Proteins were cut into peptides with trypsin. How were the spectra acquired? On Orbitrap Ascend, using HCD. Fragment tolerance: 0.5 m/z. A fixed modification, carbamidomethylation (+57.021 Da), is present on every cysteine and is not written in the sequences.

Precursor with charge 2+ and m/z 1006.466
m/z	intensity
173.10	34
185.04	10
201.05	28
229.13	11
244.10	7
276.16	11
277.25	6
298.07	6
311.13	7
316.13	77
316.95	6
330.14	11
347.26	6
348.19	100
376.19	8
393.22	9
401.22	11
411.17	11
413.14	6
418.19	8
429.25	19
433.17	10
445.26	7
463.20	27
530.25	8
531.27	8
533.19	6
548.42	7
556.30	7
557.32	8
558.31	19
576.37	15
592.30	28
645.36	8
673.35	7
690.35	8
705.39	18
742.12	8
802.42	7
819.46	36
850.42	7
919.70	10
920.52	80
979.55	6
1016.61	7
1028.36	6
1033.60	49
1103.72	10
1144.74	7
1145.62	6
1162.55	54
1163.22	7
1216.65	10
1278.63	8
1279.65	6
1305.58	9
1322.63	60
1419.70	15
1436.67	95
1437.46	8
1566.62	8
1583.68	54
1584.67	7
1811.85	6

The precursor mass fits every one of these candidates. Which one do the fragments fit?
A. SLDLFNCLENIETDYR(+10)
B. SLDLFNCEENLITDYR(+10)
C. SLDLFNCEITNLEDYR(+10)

Option C. The number of matched b and y ions is 15 for A, 16 for B and 20 for C.

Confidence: 99%
Peak annotations: 173.10 a2, 185.04 y1, 201.05 b2, 298.07 b3-H2O, 316.13 b3, 330.14 y2-H2O, 348.19 y2, 401.22 a4, 411.17 b4-H2O, 429.25 b4, 445.26 y3-H2O, 463.20 y3, 548.42 a5, 558.31 b5-H2O, 576.37 b5, 592.30 y4, 673.35 b6-NH3, 690.35 b6, 705.39 y5, 802.42 y6-NH3, 819.46 y6, 850.42 b7, 920.52 y7, 979.55 b8, 1016.61 y8-NH3, 1033.60 y8, 1162.55 y9, 1305.58 y10-NH3, 1322.63 y10, 1419.70 y11-NH3, 1436.67 y11, 1566.62 y12-NH3, 1583.68 y12, 1584.67 y12 iso1, 1811.85 y14